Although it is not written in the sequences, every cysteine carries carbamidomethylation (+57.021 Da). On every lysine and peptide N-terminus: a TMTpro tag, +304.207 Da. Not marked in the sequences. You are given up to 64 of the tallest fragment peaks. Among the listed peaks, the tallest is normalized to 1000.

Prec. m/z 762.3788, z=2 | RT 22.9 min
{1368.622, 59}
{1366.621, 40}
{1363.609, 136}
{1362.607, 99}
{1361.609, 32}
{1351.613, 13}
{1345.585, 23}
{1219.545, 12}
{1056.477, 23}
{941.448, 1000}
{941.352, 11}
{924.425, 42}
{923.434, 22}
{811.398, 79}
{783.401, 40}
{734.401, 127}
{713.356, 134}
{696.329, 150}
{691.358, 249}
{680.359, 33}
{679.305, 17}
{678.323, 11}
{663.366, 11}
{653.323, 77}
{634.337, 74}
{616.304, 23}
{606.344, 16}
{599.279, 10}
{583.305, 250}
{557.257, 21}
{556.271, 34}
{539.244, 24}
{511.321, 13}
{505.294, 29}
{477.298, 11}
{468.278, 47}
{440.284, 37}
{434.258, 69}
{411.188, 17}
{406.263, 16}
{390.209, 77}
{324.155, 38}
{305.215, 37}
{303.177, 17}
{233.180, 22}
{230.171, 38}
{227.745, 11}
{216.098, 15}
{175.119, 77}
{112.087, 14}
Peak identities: 175.12 (y1 +R), 303.18 (y2 +Q), 390.21 (y3 +S), 616.30 (y5 +PE), 713.36 (y6 +P), 941.45 (y8 +PM), 1056.48 (y9 +D), 468.28 (b1 +Y), 583.31 (b2 +D), 680.36 (b3 +P), 811.40 (b4 +M), 599.28 (y5-NH3), 696.33 (y6-NH3), 923.43 (y8-H2O), 924.43 (y8-NH3), 440.28 (a1), 783.40 (a4), 216.10 (int(SQ)), 324.16 (int(PPE)), 411.19 (int(PPES)), 539.24 (int(PPESQ)), 112.09 (imm(R-NH3)), 305.22 (intact tag)
Proposed sequence: YDPMPPESQR, 99%
Mods: only the fixed ones; Formula: C60[13C]7H103N15[15N]2O21S; Theoretical neutral mass: 1522.7411 Da; Precursor error: +1.3 ppm; Share of listed intensity explained: 63%; Protein match: 1-phosphatidylinositol 4,5-bisphosphate phosphodiesterase gamma-2 (PLCG2, P16885); Position in protein: 1048-1057; Taxon: Homo sapiens; Observed mass: 1522.743 Da

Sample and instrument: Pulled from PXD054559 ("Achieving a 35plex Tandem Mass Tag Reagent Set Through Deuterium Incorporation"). Sample species: Homo sapiens. Sample conditions: material: cells. Proteolysis was carried out with trypsin. The method of fragmentation was HCD.